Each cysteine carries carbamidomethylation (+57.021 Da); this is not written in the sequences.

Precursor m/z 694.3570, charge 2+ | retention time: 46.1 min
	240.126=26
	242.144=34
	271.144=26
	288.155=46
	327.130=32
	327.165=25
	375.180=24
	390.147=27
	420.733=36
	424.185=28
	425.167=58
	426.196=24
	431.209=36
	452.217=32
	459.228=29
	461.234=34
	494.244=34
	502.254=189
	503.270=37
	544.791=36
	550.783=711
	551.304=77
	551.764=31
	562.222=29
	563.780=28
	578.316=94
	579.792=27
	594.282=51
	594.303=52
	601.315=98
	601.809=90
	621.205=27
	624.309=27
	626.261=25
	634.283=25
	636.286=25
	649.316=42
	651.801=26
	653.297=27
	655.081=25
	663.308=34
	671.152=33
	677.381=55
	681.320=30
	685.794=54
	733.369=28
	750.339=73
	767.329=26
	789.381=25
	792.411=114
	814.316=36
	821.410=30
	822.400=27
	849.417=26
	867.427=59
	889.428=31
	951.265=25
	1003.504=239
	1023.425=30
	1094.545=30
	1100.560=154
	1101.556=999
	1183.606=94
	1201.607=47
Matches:
  SVTPPNDVASSVSK - 0.90
Mods: none
Monoisotopic mass: 1386.6991 Da
Precursor mass error: +0.3 ppm
Matched intensity: 40%
Backbone bonds with an ion: 6 of 13
Protein: Small ribosomal subunit protein mS45 (bot1, O60096)
Organism: Schizosaccharomyces pombe
Observed mass: 1386.699 Da
Residues the ladder does not order: S1-V2, P5-N6, A9-K14
Peak labels:
- y11(2+), 550.783
- y10, 1003.504
- y10(2+), 502.254
- y11, 1100.560
- y8, 792.411
- y6, 578.316
- y12-18, 1183.606
- y7, 677.381
- y12, 1201.607
- b3, 288.155
- int(PND), 327.130
- y9-17, 889.428
- int(PPND), 424.185
- int(PNDV), 426.196

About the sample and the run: Sample from Schizosaccharomyces pombe 927. The sample: material: mitochondria; extract: anti-cMyc immunoprecipitate. Enzyme used for proteolysis: trypsin. The mass spectrometer was timsTOF Pro.